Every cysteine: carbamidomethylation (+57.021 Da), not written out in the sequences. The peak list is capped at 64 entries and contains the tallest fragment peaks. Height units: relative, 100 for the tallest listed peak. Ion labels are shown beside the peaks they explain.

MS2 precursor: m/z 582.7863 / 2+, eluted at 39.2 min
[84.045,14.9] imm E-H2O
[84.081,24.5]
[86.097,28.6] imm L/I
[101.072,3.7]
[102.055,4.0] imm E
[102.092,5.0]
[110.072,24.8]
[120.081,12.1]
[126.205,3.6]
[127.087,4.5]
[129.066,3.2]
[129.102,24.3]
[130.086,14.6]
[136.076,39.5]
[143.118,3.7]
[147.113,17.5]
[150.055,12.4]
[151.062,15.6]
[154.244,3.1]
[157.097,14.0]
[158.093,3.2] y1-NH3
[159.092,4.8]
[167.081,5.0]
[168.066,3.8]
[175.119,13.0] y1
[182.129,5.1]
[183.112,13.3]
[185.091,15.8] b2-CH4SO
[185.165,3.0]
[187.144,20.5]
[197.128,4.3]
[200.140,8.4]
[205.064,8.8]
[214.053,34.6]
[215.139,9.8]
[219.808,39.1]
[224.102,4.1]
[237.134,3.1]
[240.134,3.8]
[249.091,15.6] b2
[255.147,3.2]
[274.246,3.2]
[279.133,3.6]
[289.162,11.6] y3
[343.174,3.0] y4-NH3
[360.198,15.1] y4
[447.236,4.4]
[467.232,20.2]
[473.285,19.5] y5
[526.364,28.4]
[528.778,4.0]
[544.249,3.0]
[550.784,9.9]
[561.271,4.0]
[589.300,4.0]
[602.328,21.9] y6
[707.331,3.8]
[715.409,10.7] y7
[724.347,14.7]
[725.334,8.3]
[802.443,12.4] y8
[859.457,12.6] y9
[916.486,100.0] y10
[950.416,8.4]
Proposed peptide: TM(ox)GGSLELAGGR
Reliability: 99%
Molecular formula: C46H81N15O18S
Theoretical neutral mass: 1163.5605 Da
Explained intensity: 37%
Bond coverage: 9 of 11

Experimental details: Taxon: Drosophila melanogaster. The study examines how the CELF family RNA-binding protein Bruno 1 (Bru1) controls myofibril assembly, growth and maturation and a developmental splicing transition in Drosophila indirect flight muscle. Whole-proteome label-free mass spectrometry compared control (w1118) and bru1 mutant (bru1M2) flight muscle at 72 h after puparium formation and in 1-day adults, with 4 biological replicates per genotype, alongside mRNA-Seq. The sample: material: flight muscle. The sample was digested using trypsin. Mass spectrometer: Q Exactive HF. Fragmentation method: HCD.